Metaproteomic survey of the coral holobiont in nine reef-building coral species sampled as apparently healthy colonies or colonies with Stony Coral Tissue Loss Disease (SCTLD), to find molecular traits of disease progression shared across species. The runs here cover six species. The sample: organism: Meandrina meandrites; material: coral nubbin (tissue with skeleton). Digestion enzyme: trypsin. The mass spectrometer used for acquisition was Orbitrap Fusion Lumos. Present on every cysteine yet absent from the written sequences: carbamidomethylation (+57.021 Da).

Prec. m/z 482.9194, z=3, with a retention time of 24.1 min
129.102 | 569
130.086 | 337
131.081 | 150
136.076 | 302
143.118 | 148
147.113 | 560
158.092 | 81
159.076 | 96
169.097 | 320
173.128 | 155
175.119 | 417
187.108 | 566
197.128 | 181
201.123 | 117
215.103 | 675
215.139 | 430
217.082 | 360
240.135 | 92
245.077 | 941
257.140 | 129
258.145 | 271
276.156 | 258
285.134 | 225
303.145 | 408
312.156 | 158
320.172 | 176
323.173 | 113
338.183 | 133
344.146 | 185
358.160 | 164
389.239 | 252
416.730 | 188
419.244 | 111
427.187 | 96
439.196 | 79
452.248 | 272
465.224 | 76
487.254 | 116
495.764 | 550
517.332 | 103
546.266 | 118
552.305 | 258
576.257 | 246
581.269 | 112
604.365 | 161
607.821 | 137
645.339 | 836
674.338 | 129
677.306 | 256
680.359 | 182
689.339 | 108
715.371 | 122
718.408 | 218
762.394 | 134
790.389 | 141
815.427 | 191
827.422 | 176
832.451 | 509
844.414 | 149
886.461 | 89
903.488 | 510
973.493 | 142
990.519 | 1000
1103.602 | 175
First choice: VDELSANNSKLEK
Confidence in the match: 99%
Modified residues: none | Formula: C60H103N17O24 | Intensity explained: 62% | Bonds covered: 12 of 12 | Measured neutral mass: 1445.736 Da | Order not fixed by the main ion series: none
Peaks accounted for: 147.113 = y1, 276.156 = y2, 389.239 = y3, 517.332 = y4, 604.365 = y5, 718.408 = y6, 832.451 = y7, 416.730 = y7(2+), 903.488 = y8, 452.248 = y8(2+), 990.519 = y9, 495.764 = y9(2+), 1103.602 = y10, 552.305 = y10(2+), 674.338 = y12(2+), 215.103 = b2, 344.146 = b3, 129.102 = y1-H2O, 130.086 = y1-NH3, 258.145 = y2-H2O, 815.427 = y7-NH3, 886.461 = y8-NH3, 973.493 = y9-NH3, 487.254 = y9-NH3(2+), 607.821 = y11-H2O(2+), 187.108 = a2, 131.081 = int. SA-CO, 159.076 = int. SA, 173.128 = int. LS-CO, 201.123 = int. LS, 217.082 = int. DE-CO, 245.077 = int. DE, 358.160 = int. DEL